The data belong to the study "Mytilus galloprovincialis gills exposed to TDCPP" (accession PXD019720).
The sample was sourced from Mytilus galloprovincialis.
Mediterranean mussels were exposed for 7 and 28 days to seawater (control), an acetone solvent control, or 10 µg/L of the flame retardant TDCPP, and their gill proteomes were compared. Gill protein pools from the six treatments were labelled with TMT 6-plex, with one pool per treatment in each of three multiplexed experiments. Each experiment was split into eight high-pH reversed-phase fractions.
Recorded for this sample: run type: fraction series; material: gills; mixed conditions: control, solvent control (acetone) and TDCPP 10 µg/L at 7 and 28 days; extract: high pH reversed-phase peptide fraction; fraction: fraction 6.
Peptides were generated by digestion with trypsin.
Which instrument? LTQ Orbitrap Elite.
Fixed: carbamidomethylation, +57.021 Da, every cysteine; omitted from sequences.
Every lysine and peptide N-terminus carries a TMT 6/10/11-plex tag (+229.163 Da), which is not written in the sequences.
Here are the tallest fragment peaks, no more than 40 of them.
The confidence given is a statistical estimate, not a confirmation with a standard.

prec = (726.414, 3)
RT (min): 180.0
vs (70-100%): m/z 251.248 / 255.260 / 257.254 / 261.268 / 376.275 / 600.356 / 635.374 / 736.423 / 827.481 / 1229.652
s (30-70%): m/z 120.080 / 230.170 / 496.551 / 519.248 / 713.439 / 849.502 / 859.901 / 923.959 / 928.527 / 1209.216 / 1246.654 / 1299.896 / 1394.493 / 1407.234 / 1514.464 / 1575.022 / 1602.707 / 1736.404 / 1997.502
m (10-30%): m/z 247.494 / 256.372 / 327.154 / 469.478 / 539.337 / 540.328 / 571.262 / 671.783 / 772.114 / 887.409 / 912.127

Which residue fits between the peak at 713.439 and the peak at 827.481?
The interval measures 114.042 and matches asparagine (N), residue mass 114.043.

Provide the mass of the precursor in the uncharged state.
Using (m/z − 1.00728) × 3, the mass is 2176.220 Da.

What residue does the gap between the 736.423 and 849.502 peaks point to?
That is a gap of 113.079, so it matches leucine or isoleucine (L/I) (residue mass 113.084).

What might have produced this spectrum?
LEQLNTVSDVLTCVK (confidence 99%)

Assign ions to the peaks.
230.17	cleaved tag
376.28	y1
600.36	b3
635.37	y3
713.44	b4
736.42	y4
827.48	b5
849.50	y5
928.53	b6
1229.65	b9

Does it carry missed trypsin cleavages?
Missed sites: 0.

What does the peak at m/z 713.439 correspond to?
The peak at m/z 713.439 comes from b4, that is, the first 4 residues (LEQL), charge 1+.